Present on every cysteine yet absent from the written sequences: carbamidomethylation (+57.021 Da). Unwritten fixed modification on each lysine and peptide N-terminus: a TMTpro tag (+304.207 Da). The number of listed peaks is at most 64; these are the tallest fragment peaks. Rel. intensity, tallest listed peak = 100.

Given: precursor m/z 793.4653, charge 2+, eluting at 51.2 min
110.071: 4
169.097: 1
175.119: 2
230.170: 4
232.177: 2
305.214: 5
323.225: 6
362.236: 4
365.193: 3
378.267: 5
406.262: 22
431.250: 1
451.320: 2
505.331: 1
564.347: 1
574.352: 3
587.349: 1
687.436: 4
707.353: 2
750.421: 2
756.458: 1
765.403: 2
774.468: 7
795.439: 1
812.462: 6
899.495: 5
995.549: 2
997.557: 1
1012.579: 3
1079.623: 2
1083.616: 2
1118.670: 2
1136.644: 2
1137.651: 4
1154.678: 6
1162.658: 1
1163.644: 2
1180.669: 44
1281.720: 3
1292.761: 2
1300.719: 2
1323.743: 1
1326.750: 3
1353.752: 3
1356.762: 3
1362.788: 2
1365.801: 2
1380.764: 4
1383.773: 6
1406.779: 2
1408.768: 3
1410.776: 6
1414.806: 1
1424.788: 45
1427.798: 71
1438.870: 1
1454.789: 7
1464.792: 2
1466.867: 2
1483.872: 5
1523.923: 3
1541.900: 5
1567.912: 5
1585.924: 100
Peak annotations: 431.250 y4, 587.349 y5, 812.462 y7, 899.495 y8, 1012.579 y9, 1083.616 y10, 1180.669 y11, 406.262 b1, 574.352 b3, 687.436 b4, 774.468 b5, 1466.867 b11, 795.439 y7-NH3, 995.549 y9-NH3, 1162.658 y11-H2O, 1163.644 y11-NH3, 756.458 b5-H2O, 378.267 a1, 1438.870 a11, 1585.924 precursor, 305.214 cleaved tag
Suggested sequence: TPALSPQRPLTT
How sure: firm
PTMs: only the fixed ones | Formula: C64[13C]7H121N17[15N]2O21 | Calculated monoisotopic mass: 1584.9160 Da | Error: +0.0 ppm | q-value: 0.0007 | Protein: Synapsin-2 (Syn2, Q63537) | Protein positions: 422-433 | Organism: Rattus norvegicus | Specificity: one end was not made by the enzyme | Stretches of unproven order: P6-Q7, P9-T11

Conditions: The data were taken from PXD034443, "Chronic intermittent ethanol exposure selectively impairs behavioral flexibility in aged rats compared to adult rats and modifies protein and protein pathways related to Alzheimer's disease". Sample source (organism): Rattus norvegicus. Proteins were digested with trypsin. Data acquired on Q Exactive HF.